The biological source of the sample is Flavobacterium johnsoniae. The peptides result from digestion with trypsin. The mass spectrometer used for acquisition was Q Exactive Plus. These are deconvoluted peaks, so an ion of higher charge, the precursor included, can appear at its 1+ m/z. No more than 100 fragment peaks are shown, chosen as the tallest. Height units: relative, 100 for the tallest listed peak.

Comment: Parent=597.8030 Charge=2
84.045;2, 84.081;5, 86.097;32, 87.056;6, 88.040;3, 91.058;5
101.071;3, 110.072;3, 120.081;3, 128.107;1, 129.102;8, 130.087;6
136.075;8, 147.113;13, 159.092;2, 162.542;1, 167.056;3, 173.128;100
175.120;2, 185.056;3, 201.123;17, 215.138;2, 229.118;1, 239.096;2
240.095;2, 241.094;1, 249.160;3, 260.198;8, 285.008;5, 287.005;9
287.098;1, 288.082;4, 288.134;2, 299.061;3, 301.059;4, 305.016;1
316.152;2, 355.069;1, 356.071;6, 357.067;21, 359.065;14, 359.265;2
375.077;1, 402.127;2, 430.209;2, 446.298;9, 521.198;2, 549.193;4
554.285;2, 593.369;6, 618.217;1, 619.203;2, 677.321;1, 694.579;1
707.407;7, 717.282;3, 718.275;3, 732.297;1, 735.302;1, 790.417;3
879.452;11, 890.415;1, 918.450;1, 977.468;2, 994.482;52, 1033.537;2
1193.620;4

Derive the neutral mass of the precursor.
The value is 1193.591 Da, the product of (m/z − 1.00728) and 2.

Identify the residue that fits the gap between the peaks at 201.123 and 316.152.
A difference of 115.029 is observed; it matches aspartate (D), residue mass 115.027.

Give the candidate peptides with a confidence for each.
  SLDD(cam)NFSVIK [90%]

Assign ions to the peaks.
imm K-NH3 at 84.081 | imm L/I at 86.097 | imm N at 87.056 | imm D at 88.040 | imm F at 120.081 | y1-H2O at 129.102 | y1-NH3 at 130.087 | y1 at 147.113 | a2 at 173.128 | b2 at 201.123 | internal-LD at 229.118 | y2 at 260.198 | internal-D(cam)N at 287.098 | internal-DD(cam) at 288.082 | b3 at 316.152 | y3 at 359.265 | internal-DD(cam)N at 402.127 | y4 at 446.298 | internal-D(cam)NFS at 521.198 | internal-DD(cam)NF at 549.193 | y9 2+ at 554.285 | y5 at 593.369 | y6 at 707.407 | y7 at 879.452 | y8-NH3 at 977.468 | y8 at 994.482

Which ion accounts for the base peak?
That's a2 at m/z 173.128, in other words the first 2 residues (SL), charge 1+, minus CO.

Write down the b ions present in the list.
b2 and b3.